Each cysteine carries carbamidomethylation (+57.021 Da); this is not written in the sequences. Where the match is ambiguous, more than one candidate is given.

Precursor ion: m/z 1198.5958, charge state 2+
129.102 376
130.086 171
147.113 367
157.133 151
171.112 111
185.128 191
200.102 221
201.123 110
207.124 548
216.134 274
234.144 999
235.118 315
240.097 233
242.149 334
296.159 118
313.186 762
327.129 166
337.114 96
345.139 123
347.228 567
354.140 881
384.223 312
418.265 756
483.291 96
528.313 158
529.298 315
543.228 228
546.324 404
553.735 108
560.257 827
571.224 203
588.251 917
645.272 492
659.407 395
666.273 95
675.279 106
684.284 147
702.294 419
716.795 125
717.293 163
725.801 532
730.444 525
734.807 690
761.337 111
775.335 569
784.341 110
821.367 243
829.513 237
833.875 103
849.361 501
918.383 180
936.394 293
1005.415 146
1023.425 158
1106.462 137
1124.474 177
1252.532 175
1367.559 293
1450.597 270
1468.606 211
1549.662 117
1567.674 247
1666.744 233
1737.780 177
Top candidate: [Gln->pyro-Glu]-QQNPHGGFSSTQDTVVALQALSK, probability 0.99
PTMs: cyclisation to pyroglutamate on the N-terminus
Formula: C103H162N30O36
Mass error: +0.1 ppm
Matched intensity: 95%
Bonds covered: 20 of 22
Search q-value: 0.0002
Annotated peaks: y1-H2O 129.102 | y1-NH3 130.086 | y1 147.113 | internal AL-CO 157.133 | internal VA 171.112 | internal AL 185.128 | internal QA 200.102 | internal TV 201.123 | internal PH-CO 207.124 | y2-H2O 216.134 | y2 234.144 | internal PH 235.118 | b2 240.097 | internal LQ 242.149 | internal ALQ 313.186 | internal TQD-H2O 327.129 | b3-NH3 337.114 | internal TQD 345.139 | y3 347.228 | b3 354.140 | internal ALQA 384.223 | y4 418.265 | y5-H2O 528.313 | y5-NH3 529.298 | y5 546.324 | b11-H2O²⁺ 553.735 | a5 560.257 | b5-NH3 571.224 | b5 588.251 | b6 645.272 | y6 659.407 | b13-H2O²⁺ 675.279 | b13²⁺ 684.284 | b7 702.294 | b14-H2O²⁺ 725.801 | y7 730.444 | b14²⁺ 734.807 | b15-H2O²⁺ 775.335 | b15²⁺ 784.341 | a8 821.367 | y8 829.513 | b16²⁺ 833.875 | b8 849.361 | b9-H2O 918.383 | b9 936.394 | b10-H2O 1005.415 | b10 1023.425 | b11-H2O 1106.462 | b11 1124.474 | b12 1252.532 | b13 1367.559 | b14-H2O 1450.597 | b14 1468.606 | b15-H2O 1549.662 | b15 1567.674 | b16 1666.744 | b17 1737.780

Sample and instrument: Cleavage enzyme: trypsin. Analysis was carried out on Q Exactive.